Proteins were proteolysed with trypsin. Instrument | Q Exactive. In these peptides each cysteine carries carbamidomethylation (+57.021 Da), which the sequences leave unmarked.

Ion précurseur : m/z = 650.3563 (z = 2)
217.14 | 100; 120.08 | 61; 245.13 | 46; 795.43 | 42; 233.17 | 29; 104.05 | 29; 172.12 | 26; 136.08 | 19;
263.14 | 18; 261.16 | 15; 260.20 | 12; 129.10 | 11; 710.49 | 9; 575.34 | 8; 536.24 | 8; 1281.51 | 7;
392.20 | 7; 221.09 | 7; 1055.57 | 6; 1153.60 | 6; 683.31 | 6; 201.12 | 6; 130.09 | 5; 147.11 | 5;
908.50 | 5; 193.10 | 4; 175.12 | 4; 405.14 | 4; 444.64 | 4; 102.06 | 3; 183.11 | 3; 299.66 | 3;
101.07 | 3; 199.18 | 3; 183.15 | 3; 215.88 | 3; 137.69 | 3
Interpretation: MLFIGYSDLLK
Match probability: 99%
Also possible: n/a
PTMs: none; Elemental formula: C62H98N12O16S; Precursor mass error: +2.8 ppm; Cleavages seen: 6 of 10; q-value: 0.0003; Neutral mass: 1298.698 Da; Residues whose order the peaks leave open: M1-L2, G5-Y6, S7-L9
Identified fragments:
217.14 | 100 a2+; 120.08 | 61 imm. F; 245.13 | 46 b2+; 795.43 | 42 y7+; 233.17 | 29 int. LF-CO; 104.05 | 29 imm. M; 172.12 | 26 ?; 136.08 | 19 imm. Y;
263.14 | 18 ?; 261.16 | 15 int. LF; 260.20 | 12 y2+; 129.10 | 11 y1-H2O+; 710.49 | 9 ?; 575.34 | 8 y5+; 536.24 | 8 ?; 1281.51 | 7 ?;
392.20 | 7 b3+; 221.09 | 7 int. GY; 1055.57 | 6 y9+; 1153.60 | 6 b10+; 683.31 | 6 ?; 201.12 | 6 ?; 130.09 | 5 y1-NH3+; 147.11 | 5 y1+;
908.50 | 5 y8+; 193.10 | 4 int. GY-CO; 175.12 | 4 ?; 405.14 | 4 ?; 444.64 | 4 ?; 102.06 | 3 ?; 183.11 | 3 ?; 299.66 | 3 ?;
101.07 | 3 ?; 199.18 | 3 ?; 183.15 | 3 ?; 215.88 | 3 ?; 137.69 | 3 ?